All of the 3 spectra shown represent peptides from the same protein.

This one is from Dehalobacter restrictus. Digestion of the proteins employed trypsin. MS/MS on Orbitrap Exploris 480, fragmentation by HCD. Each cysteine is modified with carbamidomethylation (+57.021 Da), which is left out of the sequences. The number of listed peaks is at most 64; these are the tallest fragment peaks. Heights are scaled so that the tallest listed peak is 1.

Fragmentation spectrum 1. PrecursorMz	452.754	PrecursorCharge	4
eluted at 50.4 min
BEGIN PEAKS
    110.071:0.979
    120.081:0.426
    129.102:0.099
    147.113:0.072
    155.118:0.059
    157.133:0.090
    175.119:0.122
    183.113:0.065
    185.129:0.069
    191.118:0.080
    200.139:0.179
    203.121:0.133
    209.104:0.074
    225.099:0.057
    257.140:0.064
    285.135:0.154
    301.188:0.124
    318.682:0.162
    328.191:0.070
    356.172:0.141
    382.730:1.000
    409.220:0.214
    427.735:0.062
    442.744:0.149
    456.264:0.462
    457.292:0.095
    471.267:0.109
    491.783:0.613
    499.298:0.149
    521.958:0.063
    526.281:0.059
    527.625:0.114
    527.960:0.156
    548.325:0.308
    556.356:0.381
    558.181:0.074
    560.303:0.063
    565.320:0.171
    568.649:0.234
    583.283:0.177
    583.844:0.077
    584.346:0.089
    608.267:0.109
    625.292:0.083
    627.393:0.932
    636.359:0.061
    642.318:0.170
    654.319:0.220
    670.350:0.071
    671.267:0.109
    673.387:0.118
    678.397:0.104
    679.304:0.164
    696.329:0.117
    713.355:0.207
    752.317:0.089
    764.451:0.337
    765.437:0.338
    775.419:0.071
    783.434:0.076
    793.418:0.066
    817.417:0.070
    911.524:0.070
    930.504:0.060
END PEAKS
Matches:
1. NLREEALAFHAVRPGK - 0.99
Peaks accounted for:
  110.071 imm(H)
  120.081 imm(F)
  129.102 y1-H2O
  147.113 y1
  157.133 AL-CO internal
  185.129 AL internal
  200.139 a2
  209.104 HA internal
  257.140 b4++
  285.135 FH internal
  301.188 y3
  328.191 y9+++
  356.172 AFH internal
  382.730 y7++
  456.264 y8++
  457.292 y4
  491.783 y9++
  527.625 y14+++
  527.960 y14+++ isotope
  548.325 y10++
  556.356 y5
  565.320 y15+++
  583.844 y11++
  584.346 y11++ isotope
  625.292 b5-NH3
  627.393 y6
  642.318 b5
  696.329 b6-NH3
  713.355 b6
  764.451 y7
  911.524 y8

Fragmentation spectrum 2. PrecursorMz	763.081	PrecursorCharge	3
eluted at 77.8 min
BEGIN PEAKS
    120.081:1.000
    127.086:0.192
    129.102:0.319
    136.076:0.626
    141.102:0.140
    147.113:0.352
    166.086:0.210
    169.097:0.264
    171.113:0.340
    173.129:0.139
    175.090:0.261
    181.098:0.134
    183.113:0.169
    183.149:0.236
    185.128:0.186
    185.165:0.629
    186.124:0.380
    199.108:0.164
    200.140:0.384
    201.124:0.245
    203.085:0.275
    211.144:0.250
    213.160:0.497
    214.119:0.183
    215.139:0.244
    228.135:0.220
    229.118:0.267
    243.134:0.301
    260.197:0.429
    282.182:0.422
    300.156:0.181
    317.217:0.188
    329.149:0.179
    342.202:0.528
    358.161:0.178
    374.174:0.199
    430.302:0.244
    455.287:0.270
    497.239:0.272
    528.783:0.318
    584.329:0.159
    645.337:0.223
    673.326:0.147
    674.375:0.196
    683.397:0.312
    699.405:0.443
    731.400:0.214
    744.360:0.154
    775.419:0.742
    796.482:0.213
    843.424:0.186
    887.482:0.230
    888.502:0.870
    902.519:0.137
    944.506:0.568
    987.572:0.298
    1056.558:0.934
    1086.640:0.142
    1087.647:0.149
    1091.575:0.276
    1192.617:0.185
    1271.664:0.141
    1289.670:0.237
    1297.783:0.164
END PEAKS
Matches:
1. IVELVELMAPTFGGVNLEDIK - 0.99
Peaks accounted for:
  120.081 imm(F)
  129.102 y1-H2O
  147.113 y1
  185.165 a2
  213.160 b2
  214.119 GGV internal
  260.197 y2
  342.202 b3
  358.161 LED internal
  374.174 ELM internal
  455.287 b4
  645.337 y12++
  683.397 b6
  731.400 y6
  796.482 b7
  887.482 y8
  944.506 y9
  1091.575 y10
  1192.617 y11
  1271.664 y12-H2O
  1289.670 y12

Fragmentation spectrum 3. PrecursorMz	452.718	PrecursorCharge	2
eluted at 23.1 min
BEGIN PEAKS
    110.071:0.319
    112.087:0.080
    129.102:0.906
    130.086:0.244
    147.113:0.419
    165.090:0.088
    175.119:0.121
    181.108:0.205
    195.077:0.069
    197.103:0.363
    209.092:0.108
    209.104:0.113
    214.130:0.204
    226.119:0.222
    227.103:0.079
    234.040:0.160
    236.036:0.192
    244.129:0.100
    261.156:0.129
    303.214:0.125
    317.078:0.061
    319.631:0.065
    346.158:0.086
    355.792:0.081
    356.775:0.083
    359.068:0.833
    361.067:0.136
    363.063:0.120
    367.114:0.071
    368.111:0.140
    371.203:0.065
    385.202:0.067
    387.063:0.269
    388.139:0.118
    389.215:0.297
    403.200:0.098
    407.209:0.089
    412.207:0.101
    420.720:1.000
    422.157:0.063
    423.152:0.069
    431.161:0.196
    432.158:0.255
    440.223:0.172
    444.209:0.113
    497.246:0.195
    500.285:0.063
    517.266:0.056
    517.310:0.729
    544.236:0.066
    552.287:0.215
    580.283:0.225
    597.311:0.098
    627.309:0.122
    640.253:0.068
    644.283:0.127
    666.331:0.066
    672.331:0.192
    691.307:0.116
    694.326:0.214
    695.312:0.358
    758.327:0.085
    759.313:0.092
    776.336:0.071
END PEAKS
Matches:
1. GRPEGM(ox)NK - 0.99
Peaks accounted for:
  112.087 imm(R-NH3)
  129.102 y1-H2O
  130.086 y1-NH3
  147.113 y1
  197.103 b2-NH3
  214.130 b2
  244.129 y2-NH3
  261.156 y2
  346.158 y6++
  420.720 precursor-CH4SO++
  440.223 b4
  444.209 precursor-NH3++
  497.246 b5
  580.283 b6-CH4SO
  627.309 y6-CH4SO
  644.283 b6
  691.307 y6
  694.326 b7-CH4SO
  758.327 b7

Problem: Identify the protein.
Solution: NAD-dependent malic enzyme (GQ588_06390, A0A857DG73).

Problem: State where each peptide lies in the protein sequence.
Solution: NLREEALAFHAVRPGK (6-21), IVELVELMAPTFGGVNLEDIK (120-140), GRPEGMNK (229-236).

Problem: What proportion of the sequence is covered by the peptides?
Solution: The covered part amounts to 45 of 418 residues (11%).